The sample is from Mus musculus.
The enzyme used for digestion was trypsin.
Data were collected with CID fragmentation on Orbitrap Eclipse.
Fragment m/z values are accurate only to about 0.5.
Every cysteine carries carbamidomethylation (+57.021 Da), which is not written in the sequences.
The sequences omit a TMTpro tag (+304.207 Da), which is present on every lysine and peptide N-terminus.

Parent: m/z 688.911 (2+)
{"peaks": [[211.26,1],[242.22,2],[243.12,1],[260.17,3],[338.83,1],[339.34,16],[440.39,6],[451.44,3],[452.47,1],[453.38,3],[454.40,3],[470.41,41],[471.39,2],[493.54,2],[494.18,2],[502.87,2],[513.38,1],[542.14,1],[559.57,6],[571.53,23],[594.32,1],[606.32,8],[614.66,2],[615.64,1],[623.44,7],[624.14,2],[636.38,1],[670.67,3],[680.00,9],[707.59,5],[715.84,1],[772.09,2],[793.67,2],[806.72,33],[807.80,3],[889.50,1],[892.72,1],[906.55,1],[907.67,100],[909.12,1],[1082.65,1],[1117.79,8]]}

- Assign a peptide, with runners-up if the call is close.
  GMTLVTPLQL
Match confidence: 0.99

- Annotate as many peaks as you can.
  260.17: y2 | 453.38: y4-NH3 | 470.41: y4 | 471.39: y4 13C | 571.53: y5 | 670.67: y6 | 680.00: prec-H2O++ | 707.59: b4 | 806.72: b5 | 807.80: b5 13C | 907.67: b6 | 1117.79: b8

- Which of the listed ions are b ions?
  b4, b5, b6 and b8.